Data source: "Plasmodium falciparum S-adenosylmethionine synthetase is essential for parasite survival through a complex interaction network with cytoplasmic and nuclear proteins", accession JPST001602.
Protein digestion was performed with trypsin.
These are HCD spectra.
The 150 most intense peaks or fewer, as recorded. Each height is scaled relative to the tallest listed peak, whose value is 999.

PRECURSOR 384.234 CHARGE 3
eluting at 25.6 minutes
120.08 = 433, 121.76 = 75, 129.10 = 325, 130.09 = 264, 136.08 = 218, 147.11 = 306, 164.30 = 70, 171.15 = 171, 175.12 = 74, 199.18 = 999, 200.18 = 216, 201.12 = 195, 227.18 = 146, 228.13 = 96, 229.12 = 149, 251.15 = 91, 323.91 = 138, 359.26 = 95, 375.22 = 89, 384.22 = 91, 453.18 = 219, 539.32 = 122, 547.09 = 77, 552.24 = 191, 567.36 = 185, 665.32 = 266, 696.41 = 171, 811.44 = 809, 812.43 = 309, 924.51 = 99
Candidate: IIIDEAHVIK (confident, 99%)
Modified residues: none; Chemical formula: C53H91N13O15; Calculated mass: 1149.6758 Da; Cleavages seen: 6 of 9; Neutral mass: 1149.680 Da; Order taken from the database: A6-H7, V8-I9
Peak identities:
y1: 147.11
y3: 359.26
y5: 567.36
y6: 696.41
y7: 811.44
y8: 924.51
b2: 227.18
y1-H2O: 129.10
y1-NH3: 130.09
a2: 199.18
ID-CO internal: 201.12
ID internal: 229.12
DEAH internal: 453.18
a2 13C: 200.18